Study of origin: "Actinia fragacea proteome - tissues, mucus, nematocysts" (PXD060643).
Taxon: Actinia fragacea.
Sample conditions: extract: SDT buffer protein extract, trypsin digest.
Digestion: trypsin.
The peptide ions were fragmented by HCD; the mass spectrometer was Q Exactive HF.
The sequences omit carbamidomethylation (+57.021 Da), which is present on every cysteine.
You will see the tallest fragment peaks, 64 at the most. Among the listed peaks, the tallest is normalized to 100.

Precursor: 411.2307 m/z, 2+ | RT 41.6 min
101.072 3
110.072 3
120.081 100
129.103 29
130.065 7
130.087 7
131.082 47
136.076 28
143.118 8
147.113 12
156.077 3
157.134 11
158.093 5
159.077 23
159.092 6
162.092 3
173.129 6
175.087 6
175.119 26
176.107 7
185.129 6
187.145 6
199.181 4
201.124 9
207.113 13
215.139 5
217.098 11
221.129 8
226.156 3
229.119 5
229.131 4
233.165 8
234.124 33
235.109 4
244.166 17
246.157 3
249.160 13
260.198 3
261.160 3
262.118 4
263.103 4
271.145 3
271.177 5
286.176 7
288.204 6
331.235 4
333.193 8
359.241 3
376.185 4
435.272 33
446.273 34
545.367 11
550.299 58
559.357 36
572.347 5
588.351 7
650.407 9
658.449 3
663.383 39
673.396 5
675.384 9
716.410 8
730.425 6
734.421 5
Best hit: SAIDFIR, 99%
Chemical formula: C37H60N10O11
Calculated mass: 820.4443 Da
Precursor error: +3.1 ppm
Matched intensity: 53%
Backbone bonds with an ion: 6 of 6
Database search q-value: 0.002
Protein match: Cholesterol 24-hydroxylase (LOC116291041, A0A6P8HMZ7)
Order not fixed by the main ion series: none
Interpreted peaks:
Imm-F 120.081
a2+ 131.082
internal AI-CO 157.134
y1-NH3+ 158.093
b2+ 159.077
y1+ 175.119
internal AI 185.129
internal ID-CO 201.124
internal ID 229.119
internal FI-CO 233.165
internal DF-CO 235.109
a3+ 244.166
internal FI 261.160
internal DF 263.103
y2-NH3+ 271.177
y2+ 288.204
internal IDF 376.185
y3+ 435.272
y4+ 550.299
y5+ 663.383
y6-H2O+ 716.410
y6+ 734.421